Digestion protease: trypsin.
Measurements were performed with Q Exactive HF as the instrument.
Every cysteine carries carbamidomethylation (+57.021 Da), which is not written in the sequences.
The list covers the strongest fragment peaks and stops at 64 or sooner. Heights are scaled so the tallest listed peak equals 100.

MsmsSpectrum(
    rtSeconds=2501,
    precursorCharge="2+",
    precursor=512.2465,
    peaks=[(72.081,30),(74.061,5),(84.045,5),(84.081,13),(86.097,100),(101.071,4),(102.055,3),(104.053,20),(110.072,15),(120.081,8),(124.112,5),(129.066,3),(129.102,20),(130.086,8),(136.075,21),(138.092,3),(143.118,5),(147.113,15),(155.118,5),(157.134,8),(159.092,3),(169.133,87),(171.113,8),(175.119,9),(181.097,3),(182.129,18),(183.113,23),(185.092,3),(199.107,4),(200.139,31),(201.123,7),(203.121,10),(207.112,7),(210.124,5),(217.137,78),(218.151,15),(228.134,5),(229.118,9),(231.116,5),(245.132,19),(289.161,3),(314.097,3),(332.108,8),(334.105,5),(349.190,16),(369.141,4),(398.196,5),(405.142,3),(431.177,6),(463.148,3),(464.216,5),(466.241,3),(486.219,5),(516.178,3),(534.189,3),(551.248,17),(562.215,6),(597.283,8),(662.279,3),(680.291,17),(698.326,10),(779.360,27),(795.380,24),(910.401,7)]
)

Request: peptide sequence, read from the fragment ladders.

Precursor m/z = 512.2465, charge = 2+, neutral mass = 1022.478 Da.

Stepping through the y ions from the C-terminus, beginning from water plus a proton (19.018):
y1 147.113: +128.095 = K
y2 218.151: +71.038 = A
y3 349.190: +131.039 = M
y4 464.216: +115.026 = D
y5 551.248: +87.032 = S
y6 680.291: +129.043 = E
y7 779.360: +99.069 = V
y8 910.401: +131.041 = M
Mass difference, last y ion to MH+: 113.08 = L/I

The peptide comes out as IMVESDMAK, calculated mass 1022.478 Da. Note that the steps do not separate L from I.

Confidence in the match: 0.99
Annotation: imm(V) at 72.08, imm(E-H2O) at 84.05, imm(K-NH3) at 84.08, imm(L/I) at 86.10, imm(E) at 102.06, imm(M) at 104.05, y1-H2O at 129.10, y1-NH3 at 130.09, y1 at 147.11, y2-H2O at 200.14, y2-NH3 at 201.12, internal-MV-CO at 203.12, a2 at 217.14, y2 at 218.15, internal-VE at 229.12, internal-MV at 231.12, b2 at 245.13, internal-ESD-H2O at 314.10, internal-ESD at 332.11, internal-SDM at 334.11, y3 at 349.19, internal-SDMA at 405.14, internal-VESD at 431.18, internal-ESDM at 463.15, y4 at 464.22, y5 at 551.25, y6-H2O at 662.28, y6 at 680.29, y7 at 779.36, y8 at 910.40